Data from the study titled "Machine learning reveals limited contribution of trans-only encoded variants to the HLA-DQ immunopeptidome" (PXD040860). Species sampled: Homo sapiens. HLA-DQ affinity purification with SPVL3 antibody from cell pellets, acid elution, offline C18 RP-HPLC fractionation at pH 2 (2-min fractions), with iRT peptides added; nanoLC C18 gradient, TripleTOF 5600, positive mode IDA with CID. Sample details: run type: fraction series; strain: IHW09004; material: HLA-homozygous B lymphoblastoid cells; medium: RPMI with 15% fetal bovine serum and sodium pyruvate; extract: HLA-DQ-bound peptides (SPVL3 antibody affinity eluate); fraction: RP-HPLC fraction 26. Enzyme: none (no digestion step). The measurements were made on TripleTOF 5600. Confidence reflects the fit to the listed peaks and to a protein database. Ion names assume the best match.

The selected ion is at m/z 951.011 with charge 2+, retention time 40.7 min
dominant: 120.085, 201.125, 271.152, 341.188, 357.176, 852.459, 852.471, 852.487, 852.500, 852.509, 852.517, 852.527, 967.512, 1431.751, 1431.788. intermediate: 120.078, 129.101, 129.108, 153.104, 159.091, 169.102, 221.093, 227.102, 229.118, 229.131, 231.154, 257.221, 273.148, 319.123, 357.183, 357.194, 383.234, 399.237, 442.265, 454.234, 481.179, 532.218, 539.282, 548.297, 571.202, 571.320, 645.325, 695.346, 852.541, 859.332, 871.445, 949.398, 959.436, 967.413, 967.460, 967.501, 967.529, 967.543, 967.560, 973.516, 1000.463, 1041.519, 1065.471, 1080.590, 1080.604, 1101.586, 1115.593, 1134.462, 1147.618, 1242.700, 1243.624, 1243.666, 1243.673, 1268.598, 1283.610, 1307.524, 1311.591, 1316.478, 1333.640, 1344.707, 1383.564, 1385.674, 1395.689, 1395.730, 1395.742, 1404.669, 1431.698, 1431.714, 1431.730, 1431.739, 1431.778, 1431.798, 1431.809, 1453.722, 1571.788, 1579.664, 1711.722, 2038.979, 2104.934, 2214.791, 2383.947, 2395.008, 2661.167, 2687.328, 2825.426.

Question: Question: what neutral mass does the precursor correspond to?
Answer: In daltons, 1900.007, from (m/z − 1.00728) × 2.

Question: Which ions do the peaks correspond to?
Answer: 201.125 a2 | 229.118 b2 | 357.176 b3 | 539.282 b5-18 | 571.320 y5 | 852.500 y8 | 967.529 y9 | 1080.604 y10 | 1243.666 y11 | 1344.707 y12 | 1431.751 y13

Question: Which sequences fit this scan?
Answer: DLQLSTYLDPALELGPR
Confidence: very high

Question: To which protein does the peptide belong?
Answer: V-type proton ATPase subunit S1 (ATP6AP1, Q15904), residues 71 to 87.

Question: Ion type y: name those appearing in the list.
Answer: y5, y8, y9, y10, y11, y12 and y13.